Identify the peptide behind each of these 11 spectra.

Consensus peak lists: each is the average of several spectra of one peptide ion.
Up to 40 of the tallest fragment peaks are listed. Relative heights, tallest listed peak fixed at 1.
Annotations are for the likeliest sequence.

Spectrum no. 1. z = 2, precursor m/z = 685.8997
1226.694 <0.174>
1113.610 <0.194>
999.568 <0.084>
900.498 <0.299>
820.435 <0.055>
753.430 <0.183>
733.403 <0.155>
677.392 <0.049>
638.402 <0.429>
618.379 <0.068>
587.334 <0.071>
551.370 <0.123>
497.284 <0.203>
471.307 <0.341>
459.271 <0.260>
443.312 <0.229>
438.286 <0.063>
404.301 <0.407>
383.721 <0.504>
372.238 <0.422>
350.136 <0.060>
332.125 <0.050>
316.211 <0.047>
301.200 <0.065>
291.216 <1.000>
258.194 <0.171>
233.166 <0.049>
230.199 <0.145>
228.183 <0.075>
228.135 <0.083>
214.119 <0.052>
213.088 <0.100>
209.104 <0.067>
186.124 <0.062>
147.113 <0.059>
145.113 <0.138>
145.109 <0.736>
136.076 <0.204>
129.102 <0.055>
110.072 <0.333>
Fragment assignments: whole tag (145.109) | internal NV-CO (186.124) | internal NV (214.119) | a1 (230.199) | b1 (258.194) | y1 (291.216) | internal FDS-H2O (332.125) | internal FDS (350.136) | b2 (372.238) | y2 (404.301) | a3 (443.312) | b3 (471.307) | y3 (551.370) | b4 (618.379) | y4 (638.402) | prec-NH3²⁺ (677.392) | b5 (733.403) | y5 (753.430) | b6 (820.435) | y6 (900.498) | y7 (999.568) | y8 (1113.610)
Possible identities:
  (+144.10)-INVFDSFLK(+144.10): 0.99
PTMs: an iTRAQ 4-plex tag on the N-terminus and an iTRAQ 4-plex tag on K9

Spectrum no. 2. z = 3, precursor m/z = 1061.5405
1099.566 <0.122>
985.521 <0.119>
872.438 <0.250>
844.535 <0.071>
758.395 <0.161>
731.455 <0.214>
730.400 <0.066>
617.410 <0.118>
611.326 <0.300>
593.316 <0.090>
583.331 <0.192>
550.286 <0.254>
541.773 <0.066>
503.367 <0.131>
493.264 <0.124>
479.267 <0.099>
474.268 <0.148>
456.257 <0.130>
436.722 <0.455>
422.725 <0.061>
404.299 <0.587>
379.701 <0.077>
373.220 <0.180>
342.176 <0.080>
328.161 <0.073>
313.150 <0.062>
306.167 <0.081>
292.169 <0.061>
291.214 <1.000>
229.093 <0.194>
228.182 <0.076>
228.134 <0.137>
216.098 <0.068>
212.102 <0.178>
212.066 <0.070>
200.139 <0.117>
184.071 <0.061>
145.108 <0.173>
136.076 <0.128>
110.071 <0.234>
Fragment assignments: imm. H (110.071) | whole tag (145.108) | internal NI-CO (200.139) | internal PN (212.102) | internal NT (216.098) | internal NI (228.134) | internal NN (229.093) | y1 (291.214) | b4²⁺ (306.167) | internal PNT (313.150) | internal NNV (328.161) | internal NIN (342.176) | b2 (373.220) | b5²⁺ (379.701) | y2 (404.299) | b6²⁺ (436.722) | b3-H2O (456.257) | b3 (474.268) | b7²⁺ (493.264) | y3 (503.367) | b8-NH3²⁺ (541.773) | b8²⁺ (550.286) | a4 (583.331) | b4-H2O (593.316) | b4 (611.326) | y4 (617.410) | a5 (730.400) | y5 (731.455) | b5 (758.395) | y6 (844.535) | b6 (872.438) | b7 (985.521) | b8 (1099.566)
Possible identities:
  (+144.10)-IDTHFNINIQNDDPNTNNNINNVIK(+144.10): 0.99
PTMs: an iTRAQ 4-plex tag on the N-terminus and an iTRAQ 4-plex tag on K25

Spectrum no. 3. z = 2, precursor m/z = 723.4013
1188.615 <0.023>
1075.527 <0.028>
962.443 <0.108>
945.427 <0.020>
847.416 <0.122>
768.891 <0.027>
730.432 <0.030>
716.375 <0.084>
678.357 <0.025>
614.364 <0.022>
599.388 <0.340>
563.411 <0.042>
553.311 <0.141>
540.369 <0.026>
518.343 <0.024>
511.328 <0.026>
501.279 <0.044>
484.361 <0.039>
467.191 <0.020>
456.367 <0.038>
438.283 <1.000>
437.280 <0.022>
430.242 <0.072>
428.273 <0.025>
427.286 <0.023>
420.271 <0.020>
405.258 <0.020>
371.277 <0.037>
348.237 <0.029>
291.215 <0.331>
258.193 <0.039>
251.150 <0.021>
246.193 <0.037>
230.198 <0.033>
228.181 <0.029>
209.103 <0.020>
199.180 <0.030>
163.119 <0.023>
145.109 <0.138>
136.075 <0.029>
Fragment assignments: imm. Y (136.075) | whole tag (145.109) | a1 (230.198) | b1 (258.193) | y1 (291.215) | b2 (371.277) | y2-H2O (420.271) | y2 (438.283) | a3 (456.367) | b3 (484.361) | y3 (553.311) | b4 (599.388) | y4 (716.375) | b5 (730.432) | y5 (847.416) | y6-NH3 (945.427) | y6 (962.443) | y7 (1075.527) | y8 (1188.615)
Possible identities:
  (+144.10)-ILIDMYDFK(+144.10): 0.99
PTMs: an iTRAQ 4-plex tag on the N-terminus and an iTRAQ 4-plex tag on K9

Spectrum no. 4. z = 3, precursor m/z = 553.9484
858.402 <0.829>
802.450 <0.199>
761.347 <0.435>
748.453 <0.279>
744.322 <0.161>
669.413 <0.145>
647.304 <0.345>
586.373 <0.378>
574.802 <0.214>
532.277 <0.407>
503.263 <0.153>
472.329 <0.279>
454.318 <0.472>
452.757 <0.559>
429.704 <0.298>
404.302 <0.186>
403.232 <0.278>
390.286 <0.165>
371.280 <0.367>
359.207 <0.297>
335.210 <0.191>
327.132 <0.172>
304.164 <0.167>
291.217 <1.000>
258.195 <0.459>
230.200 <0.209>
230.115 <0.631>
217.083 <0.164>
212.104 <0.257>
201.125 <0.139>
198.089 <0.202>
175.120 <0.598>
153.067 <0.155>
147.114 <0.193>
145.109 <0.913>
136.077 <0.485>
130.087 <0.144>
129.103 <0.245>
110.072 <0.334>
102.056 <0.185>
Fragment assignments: imm. E (102.056) | whole tag (145.109) | y1 (175.120) | internal PN (212.104) | internal TD (217.083) | a1 (230.200) | b1 (258.195) | y2 (304.164) | internal DPN (327.132) | b2 (371.280) | y3 (403.232) | y7²⁺ (429.704) | b3-H2O (454.318) | b3 (472.329) | y4 (532.277) | b4 (586.373) | y5 (647.304) | b5-H2O (669.413) | y6-NH3 (744.322) | y6 (761.347) | b6 (802.450) | y7 (858.402)
Possible identities:
  (+144.10)-ILTNTDPNDEVER: 0.99
PTMs: an iTRAQ 4-plex tag on the N-terminus

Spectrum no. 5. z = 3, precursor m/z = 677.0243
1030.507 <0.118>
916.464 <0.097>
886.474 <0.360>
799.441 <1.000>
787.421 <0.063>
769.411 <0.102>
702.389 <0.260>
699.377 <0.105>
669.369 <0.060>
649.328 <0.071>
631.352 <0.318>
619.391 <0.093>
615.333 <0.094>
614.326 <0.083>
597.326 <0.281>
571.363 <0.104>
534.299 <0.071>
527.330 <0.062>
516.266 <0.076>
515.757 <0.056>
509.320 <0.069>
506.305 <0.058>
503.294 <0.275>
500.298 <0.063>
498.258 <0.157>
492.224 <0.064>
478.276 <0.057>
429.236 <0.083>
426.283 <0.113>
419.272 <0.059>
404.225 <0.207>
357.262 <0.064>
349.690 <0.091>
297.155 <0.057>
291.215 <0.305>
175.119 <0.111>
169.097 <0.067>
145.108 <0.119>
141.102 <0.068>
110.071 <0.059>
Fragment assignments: imm. H (110.071) | internal PA-CO (141.102) | whole tag (145.108) | internal PA (169.097) | y1 (175.119) | internal PAQ (297.155) | b5-H2O²⁺ (349.690) | y4 (404.225) | b2 (429.236) | b3-H2O (498.258) | y5 (503.294) | b9²⁺ (515.757) | b3 (516.266) | b4-H2O (597.326) | y6-NH3 (614.326) | b4 (615.333) | y6 (631.352) | y7 (702.389) | b6-H2O (769.411) | b6 (787.421) | y8 (799.441) | y9 (886.474) | b7 (916.464) | b9 (1030.507)
Possible identities:
  (+144.10)-HFSVTAEGGLSPAQVTGAR: 0.99
PTMs: an iTRAQ 4-plex tag on the N-terminus

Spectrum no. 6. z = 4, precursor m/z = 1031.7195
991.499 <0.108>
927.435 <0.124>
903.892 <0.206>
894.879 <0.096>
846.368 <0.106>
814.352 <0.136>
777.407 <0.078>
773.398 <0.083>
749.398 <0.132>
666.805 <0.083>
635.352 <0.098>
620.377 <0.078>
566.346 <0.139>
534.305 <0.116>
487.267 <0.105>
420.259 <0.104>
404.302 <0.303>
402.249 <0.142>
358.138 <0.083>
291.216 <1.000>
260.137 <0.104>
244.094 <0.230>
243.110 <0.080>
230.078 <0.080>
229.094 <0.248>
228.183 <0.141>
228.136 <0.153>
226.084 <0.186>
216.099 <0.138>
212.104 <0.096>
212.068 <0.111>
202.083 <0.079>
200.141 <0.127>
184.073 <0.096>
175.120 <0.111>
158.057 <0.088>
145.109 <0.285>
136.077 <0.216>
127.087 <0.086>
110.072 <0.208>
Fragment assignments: imm. H (110.072) | imm. Y (136.077) | whole tag (145.109) | internal NI-CO (200.141) | internal NT (216.099) | internal EN-H2O (226.084) | internal NI (228.136) | internal NN (229.094) | internal QN (243.110) | internal EN (244.094) | y1 (291.216) | internal NEN (358.138) | y2-H2O (402.249) | y2 (420.259) | y3 (534.305) | y4 (635.352) | b10²⁺ (666.805) | y5 (749.398) | b5 (777.407) | b13²⁺ (846.368) | b14-NH3²⁺ (894.879) | y7 (991.499)
Possible identities:
  (+144.10)-IQNNYTHDDSMNNNIVENENINEC(+57.02)INQNTNEK(+144.10): 0.90
PTMs: an iTRAQ 4-plex tag on the N-terminus, carbamidomethylation on C24 and an iTRAQ 4-plex tag on K32

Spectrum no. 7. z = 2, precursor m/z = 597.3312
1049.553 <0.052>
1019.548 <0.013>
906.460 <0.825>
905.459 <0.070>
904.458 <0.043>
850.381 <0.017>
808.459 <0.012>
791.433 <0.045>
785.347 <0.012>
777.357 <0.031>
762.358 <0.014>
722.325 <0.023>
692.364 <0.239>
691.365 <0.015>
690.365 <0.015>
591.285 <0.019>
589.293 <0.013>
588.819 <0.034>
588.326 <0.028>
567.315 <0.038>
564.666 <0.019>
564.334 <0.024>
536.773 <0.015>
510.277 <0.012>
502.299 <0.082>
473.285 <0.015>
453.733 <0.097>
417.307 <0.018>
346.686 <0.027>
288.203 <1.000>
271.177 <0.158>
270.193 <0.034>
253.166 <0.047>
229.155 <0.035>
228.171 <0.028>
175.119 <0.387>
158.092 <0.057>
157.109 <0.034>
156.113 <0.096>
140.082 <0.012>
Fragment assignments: y1-H2O (157.109) | y1-NH3 (158.092) | y1 (175.119) | y2-H2O (270.193) | y2-NH3 (271.177) | y2 (288.203) | b1 (417.307) | b5²⁺ (453.733) | y4 (502.299) | b6²⁺ (510.277) | prec-H2O²⁺ (588.326) | prec-NH3²⁺ (588.819) | b3 (692.364) | y6 (777.357) | b4 (791.433) | b5 (906.460) | b6 (1019.548)
Possible identities:
  (+144.10)-K(+144.10)C(+57.02)DVDIR: 0.99
PTMs: an iTRAQ 4-plex tag on the N-terminus, an iTRAQ 4-plex tag on K1 and carbamidomethylation on C2

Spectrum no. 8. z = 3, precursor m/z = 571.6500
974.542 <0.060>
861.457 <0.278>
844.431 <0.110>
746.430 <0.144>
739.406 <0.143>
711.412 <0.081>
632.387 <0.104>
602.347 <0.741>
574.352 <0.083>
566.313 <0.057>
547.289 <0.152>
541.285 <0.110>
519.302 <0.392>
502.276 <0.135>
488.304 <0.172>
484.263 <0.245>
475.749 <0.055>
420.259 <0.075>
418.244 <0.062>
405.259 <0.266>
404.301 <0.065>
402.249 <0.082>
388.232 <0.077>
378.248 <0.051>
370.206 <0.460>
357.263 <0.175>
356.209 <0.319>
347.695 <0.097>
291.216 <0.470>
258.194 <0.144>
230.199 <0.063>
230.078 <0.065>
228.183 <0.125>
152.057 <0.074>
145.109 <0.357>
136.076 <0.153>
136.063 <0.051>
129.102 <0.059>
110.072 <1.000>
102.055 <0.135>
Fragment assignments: imm. H (110.072) | whole tag (145.109) | internal DN (230.078) | a1 (230.199) | b1 (258.194) | y1 (291.216) | b2 (357.263) | b5²⁺ (370.206) | y2-NH3 (388.232) | y2 (405.259) | b7-NH3²⁺ (475.749) | b7²⁺ (484.263) | b3 (488.304) | y3-NH3 (502.276) | y3 (519.302) | b8²⁺ (541.285) | a4 (574.352) | b4 (602.347) | y4 (632.387) | a5 (711.412) | b5 (739.406) | y5 (746.430) | y6-NH3 (844.431) | y6 (861.457) | y7 (974.542)
Possible identities:
  (+144.10)-IVMNHIDNINNK(+144.10): 0.99
PTMs: an iTRAQ 4-plex tag on the N-terminus and an iTRAQ 4-plex tag on K12

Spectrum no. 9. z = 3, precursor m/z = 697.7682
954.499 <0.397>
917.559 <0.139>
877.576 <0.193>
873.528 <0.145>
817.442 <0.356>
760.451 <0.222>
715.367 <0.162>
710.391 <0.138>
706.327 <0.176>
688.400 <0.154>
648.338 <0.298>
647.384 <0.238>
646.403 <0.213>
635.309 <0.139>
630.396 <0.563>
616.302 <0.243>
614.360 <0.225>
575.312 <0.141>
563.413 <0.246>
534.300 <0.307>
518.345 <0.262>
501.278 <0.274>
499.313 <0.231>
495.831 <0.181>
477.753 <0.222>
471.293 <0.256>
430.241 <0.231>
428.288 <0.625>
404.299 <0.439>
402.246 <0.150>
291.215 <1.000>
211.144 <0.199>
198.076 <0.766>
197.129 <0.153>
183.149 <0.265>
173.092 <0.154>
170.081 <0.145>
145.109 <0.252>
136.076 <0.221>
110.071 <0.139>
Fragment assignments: whole tag (145.109) | y1 (291.215) | y6²⁺ (495.831) | b3 (518.345) | y2 (563.413) | b4 (646.403) | b5 (760.451) | b6 (873.528) | y5 (877.576) | y13²⁺ (917.559)
Possible identities:
  (+144.10)-IFIQNLVELSNIK(+144.10)K(+144.10): 0.99
PTMs: an iTRAQ 4-plex tag on the N-terminus, an iTRAQ 4-plex tag on K13 and an iTRAQ 4-plex tag on K14

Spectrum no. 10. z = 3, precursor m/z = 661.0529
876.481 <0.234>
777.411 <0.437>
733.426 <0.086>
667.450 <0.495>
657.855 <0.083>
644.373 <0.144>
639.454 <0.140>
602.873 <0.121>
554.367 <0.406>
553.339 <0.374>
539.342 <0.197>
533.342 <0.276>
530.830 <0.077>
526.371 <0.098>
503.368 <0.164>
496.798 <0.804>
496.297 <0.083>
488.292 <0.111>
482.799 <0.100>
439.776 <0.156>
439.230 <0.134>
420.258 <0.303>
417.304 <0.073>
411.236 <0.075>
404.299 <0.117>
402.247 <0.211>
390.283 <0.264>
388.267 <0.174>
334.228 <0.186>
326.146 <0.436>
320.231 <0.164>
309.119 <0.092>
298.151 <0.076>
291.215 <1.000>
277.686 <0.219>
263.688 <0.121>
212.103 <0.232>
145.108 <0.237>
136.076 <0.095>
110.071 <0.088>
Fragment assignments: imm. H (110.071) | whole tag (145.108) | internal PN (212.103) | b2²⁺ (277.686) | y1 (291.215) | internal PNN (326.146) | b3²⁺ (334.228) | y2-H2O (402.247) | b1 (417.304) | y2 (420.258) | internal IPNN (439.230) | b5²⁺ (439.776) | b6²⁺ (496.798) | a2 (526.371) | y3 (533.342) | b7²⁺ (553.339) | b2 (554.367) | b8²⁺ (602.873) | a3 (639.454) | y4-H2O (644.373) | y10²⁺ (657.855) | b3 (667.450) | y5 (777.411) | y6 (876.481)
Possible identities:
  (+144.10)-K(+144.10)HIPNNLVDELEK(+144.10): 0.99
PTMs: an iTRAQ 4-plex tag on the N-terminus, an iTRAQ 4-plex tag on K1 and an iTRAQ 4-plex tag on K13

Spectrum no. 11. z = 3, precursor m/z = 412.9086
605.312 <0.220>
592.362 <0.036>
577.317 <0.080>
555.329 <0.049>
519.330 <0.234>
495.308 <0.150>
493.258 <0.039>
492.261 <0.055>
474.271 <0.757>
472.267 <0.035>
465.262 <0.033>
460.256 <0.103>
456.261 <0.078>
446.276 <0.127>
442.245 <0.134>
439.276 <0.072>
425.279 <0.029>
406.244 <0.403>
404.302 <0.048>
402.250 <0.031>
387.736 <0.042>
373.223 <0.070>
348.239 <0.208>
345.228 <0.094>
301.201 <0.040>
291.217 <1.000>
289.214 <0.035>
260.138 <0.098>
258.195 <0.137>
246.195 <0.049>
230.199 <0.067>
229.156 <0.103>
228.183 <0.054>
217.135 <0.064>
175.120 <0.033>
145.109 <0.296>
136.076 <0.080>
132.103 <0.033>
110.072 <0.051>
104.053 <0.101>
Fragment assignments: imm. M (104.053) | whole tag (145.109) | a1 (230.199) | b1 (258.195) | y1 (291.217) | b2 (345.228) | y5-H2O²⁺ (373.223) | y2 (406.244) | a3 (446.276) | b3-H2O (456.261) | b3 (474.271) | y3 (519.330) | a4 (577.317) | b4 (605.312)
Possible identities:
  (+144.10)-LSEMILDK(+144.10): 0.99
PTMs: an iTRAQ 4-plex tag on the N-terminus and an iTRAQ 4-plex tag on K8

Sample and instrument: The sample derives from Plasmodium falciparum. Method used for fragmentation: HCD.